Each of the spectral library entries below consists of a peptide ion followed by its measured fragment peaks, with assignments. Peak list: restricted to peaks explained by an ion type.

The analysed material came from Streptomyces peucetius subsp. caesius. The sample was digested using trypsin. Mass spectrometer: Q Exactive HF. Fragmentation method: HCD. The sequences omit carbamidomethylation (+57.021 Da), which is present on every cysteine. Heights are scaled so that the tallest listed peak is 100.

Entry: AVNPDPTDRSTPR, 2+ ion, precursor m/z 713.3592
143.118 Th / 6 <a2>
171.113 Th / 6 <b2>
175.119 Th / 7 <y1>
272.171 Th / 4 <y2>
285.155 Th / 4 <b3>
456.240 Th / 9 <y8-H2O++>
465.245 Th / 100 <y8++>
562.770 Th / 3 <y10-NH3++>
571.283 Th / 7 <y10++>
616.353 Th / 9 <y5>
619.797 Th / 6 <y11-NH3++>
628.304 Th / 5 <y11++>
704.356 Th / 4 <p-H2O++>
704.846 Th / 3 <p-NH3++>
912.446 Th / 10 <y8-NH3>
1124.535 Th / 7 <y10-NH3>
ID confidence: secure

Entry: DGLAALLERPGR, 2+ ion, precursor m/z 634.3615
102.055 Th / 33 <E immonium>
112.087 Th / 13 <R-NH3 immonium>
175.119 Th / 55 <y1>
258.147 Th / 11 <a3>
286.140 Th / 34 <b3>
329.193 Th / 26 <y3>
357.179 Th / 19 <b4>
428.218 Th / 17 <b5>
456.276 Th / 9 <y8++>
485.296 Th / 17 <y4>
491.795 Th / 11 <y9++>
576.847 Th / 100 <y11++>
597.312 Th / 13 <y5-NH3>
625.357 Th / 11 <p-H2O++>
625.854 Th / 12 <p-NH3++>
710.396 Th / 18 <y6-NH3>
823.487 Th / 13 <y7-NH3>
894.526 Th / 12 <y8-NH3>
965.560 Th / 13 <y9-NH3>
ID confidence: secure